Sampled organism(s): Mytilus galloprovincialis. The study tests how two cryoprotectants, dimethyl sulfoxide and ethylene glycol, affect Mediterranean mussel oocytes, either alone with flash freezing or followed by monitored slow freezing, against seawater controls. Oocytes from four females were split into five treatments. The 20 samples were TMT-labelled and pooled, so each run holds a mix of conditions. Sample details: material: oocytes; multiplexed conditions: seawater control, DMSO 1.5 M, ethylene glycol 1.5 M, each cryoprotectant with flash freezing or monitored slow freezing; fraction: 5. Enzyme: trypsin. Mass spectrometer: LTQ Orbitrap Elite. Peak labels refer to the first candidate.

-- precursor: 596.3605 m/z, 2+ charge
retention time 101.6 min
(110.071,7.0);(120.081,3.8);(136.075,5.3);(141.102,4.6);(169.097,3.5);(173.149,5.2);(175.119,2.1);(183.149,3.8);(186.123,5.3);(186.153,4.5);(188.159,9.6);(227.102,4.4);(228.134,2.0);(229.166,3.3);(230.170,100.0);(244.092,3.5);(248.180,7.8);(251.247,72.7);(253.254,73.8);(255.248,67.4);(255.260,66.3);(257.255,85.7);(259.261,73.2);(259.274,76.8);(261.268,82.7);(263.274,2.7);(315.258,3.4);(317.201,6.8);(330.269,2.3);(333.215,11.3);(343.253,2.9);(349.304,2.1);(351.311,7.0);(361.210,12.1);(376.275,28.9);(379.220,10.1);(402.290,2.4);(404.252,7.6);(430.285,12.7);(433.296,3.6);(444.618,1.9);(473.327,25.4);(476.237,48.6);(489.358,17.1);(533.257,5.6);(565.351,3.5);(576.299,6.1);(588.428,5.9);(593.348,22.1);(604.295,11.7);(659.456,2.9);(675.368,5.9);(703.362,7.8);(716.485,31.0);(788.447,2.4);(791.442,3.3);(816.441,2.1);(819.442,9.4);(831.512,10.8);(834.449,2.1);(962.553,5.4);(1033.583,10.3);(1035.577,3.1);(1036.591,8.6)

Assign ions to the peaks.
y1 +K(tmt) (376.275) | y2 +L (489.358) | y3 +V (588.428) | y5 +GA (716.485) | y6 +N(deam) (831.512) | b1 +(tmt)-M (361.210) | b2 +N(deam) (476.237) | b3 +G (533.257) | b4 +A (604.295) | b5 +V (703.362) | b6 +L (816.441) | a1 (333.215) | a4 (576.299) | a5 (675.368) | a6 (788.447) | cleaved tag (230.170)

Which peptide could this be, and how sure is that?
{"(tmt)-MN(deam)GAVLK(tmt)": "confident, 99%"}

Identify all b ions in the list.
b1, b2, b3, b4, b5 and b6.

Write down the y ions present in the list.
y1, y2, y3, y5 and y6.

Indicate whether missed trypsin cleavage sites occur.
Zero.

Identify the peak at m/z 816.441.
The annotation at m/z 816.441 is b6, which stands for the first 6 residues (MNGAVL), charge 1+.